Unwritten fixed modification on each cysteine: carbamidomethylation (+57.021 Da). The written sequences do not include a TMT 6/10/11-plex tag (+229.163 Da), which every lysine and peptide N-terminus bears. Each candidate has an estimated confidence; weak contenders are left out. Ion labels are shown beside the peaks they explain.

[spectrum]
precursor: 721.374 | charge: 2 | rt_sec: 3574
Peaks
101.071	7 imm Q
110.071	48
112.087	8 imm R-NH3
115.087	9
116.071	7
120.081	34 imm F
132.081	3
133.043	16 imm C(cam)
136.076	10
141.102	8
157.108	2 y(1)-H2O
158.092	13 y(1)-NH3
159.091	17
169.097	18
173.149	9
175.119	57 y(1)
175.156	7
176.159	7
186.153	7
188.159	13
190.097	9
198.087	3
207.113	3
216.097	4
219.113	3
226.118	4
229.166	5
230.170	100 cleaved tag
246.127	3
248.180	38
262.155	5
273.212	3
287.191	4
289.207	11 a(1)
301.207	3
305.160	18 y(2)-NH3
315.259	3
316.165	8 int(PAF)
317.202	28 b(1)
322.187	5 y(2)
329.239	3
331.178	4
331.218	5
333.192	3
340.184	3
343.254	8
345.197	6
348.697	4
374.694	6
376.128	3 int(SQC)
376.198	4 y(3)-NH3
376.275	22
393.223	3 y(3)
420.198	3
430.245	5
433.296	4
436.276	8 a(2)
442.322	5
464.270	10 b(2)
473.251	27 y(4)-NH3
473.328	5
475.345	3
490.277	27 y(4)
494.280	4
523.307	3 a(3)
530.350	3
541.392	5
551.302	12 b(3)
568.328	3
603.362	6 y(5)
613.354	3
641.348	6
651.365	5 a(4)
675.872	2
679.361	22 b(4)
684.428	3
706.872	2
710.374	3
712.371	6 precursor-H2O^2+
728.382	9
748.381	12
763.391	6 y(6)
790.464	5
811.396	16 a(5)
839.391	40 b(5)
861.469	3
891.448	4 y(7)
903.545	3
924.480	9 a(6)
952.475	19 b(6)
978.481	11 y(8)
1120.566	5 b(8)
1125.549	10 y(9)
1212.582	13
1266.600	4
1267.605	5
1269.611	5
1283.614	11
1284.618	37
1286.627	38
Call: SFSQCIPAFR (0.99)
Modifications: only the fixed ones | Monoisotopic mass: 1440.7387 Da | Intensity explained: 52% | Backbone bonds with an ion: 9 of 9 | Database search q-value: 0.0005 | Precursor neutral mass: 1440.733 Da | Residues whose order the peaks leave open: none

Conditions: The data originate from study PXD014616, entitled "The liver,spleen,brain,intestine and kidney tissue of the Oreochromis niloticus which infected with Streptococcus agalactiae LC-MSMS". In terms of species, the sample is from Oreochromis niloticus niloticus. Proteins were digested with trypsin. Data were collected with HCD fragmentation on Q Exactive.